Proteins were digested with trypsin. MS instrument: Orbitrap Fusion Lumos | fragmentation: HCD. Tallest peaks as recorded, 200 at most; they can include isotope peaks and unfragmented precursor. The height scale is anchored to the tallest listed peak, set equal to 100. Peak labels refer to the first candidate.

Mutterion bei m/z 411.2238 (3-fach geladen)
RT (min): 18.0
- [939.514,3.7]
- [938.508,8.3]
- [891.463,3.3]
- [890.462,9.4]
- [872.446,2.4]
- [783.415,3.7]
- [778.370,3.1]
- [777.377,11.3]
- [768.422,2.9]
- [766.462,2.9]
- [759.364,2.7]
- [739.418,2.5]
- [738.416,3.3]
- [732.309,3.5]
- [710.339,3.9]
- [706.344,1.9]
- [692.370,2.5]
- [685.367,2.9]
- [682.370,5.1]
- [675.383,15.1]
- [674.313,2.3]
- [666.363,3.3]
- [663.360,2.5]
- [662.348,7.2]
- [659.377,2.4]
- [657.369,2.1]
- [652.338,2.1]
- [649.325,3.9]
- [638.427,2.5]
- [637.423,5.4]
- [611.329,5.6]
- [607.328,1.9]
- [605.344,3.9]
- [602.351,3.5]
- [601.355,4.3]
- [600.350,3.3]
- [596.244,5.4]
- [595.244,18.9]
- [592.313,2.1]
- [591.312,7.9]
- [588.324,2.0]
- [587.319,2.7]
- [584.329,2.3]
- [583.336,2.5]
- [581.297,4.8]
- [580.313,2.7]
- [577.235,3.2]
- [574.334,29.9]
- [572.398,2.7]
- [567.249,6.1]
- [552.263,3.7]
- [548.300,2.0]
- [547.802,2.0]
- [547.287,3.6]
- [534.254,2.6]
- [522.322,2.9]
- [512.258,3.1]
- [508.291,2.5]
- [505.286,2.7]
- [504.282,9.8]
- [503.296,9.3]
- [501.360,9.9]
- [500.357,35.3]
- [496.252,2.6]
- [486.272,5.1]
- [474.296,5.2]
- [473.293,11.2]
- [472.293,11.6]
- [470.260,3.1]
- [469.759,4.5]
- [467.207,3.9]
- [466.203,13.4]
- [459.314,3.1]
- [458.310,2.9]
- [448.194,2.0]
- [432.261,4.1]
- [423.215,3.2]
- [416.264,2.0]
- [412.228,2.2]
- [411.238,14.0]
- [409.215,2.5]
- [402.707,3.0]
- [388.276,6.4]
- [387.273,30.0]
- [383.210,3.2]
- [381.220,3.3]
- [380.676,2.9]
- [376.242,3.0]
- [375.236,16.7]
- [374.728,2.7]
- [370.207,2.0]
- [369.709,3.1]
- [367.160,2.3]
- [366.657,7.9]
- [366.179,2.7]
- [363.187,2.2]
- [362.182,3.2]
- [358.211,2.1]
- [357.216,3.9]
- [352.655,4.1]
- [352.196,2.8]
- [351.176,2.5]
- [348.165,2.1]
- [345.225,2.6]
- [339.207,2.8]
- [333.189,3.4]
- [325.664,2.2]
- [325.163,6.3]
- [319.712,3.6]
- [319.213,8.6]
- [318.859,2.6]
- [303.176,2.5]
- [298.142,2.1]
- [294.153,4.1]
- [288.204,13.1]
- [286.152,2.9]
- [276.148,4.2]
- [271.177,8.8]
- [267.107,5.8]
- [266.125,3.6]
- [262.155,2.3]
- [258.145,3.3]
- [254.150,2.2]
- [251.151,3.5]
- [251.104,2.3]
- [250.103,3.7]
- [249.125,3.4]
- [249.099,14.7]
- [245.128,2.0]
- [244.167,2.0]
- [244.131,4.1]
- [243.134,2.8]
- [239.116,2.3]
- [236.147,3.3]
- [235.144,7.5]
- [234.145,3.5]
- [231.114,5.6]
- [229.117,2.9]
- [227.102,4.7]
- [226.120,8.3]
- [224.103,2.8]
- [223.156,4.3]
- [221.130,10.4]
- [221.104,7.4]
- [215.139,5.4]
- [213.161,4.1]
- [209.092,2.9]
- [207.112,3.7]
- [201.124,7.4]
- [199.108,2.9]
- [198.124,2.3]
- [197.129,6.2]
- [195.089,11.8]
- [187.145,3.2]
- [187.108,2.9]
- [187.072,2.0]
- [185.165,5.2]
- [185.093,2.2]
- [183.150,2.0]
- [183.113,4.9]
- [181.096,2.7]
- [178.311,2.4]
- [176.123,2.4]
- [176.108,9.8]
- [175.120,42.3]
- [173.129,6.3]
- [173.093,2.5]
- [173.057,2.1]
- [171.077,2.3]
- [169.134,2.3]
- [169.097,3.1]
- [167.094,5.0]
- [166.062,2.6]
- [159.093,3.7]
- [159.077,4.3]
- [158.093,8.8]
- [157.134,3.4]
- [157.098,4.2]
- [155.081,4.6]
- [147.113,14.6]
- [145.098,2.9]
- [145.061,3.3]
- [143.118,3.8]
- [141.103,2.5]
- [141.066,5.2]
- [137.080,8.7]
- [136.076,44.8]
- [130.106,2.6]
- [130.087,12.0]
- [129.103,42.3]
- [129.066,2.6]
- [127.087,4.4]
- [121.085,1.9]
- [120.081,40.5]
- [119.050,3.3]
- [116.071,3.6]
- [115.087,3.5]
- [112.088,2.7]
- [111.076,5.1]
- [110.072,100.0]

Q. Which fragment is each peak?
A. H immonium = 110.07, H immonium M+1 = 111.08, R-NH3 immonium = 112.09, y1-NH3 = 158.09, a2 = 167.09, y1 = 175.12, y1 M+1 = 176.12, b2 = 195.09, y2-NH3 = 271.18, b3-H2O = 276.15, y2 = 288.20, b3 = 294.15, y5++ = 319.21, y5++ M+1 = 319.71, b4 = 351.18, b7++ = 366.66, b7++ M+1 = 367.16, y6-H2O++ = 374.73, y3 = 387.27, y3 M+1 = 388.28, b5-H2O = 448.19, b5 = 466.20, b5 M+1 = 467.21, y8++ = 469.76, y8++ M+1 = 470.26, y4 = 500.36, y4 M+1 = 501.36, y10++ = 547.80, y10++ M+1 = 548.30, b6-H2O = 577.24, b6 = 595.24, b6 M+1 = 596.24, y5 = 637.42, y5 M+1 = 638.43, b7 = 732.31, y6 = 766.46, y8 = 938.51, y8 M+1 = 939.51

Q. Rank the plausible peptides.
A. HGVGDEHIVLR
ID confidence: firm
Alternatives: none close
Another precursor seems to contribute: VDKLDASESLR/3 at m/z 411.56, with y3 = 375.24, y4 = 504.28, y5 = 591.31, y6 = 662.35, y7 = 777.38, y8 = 890.46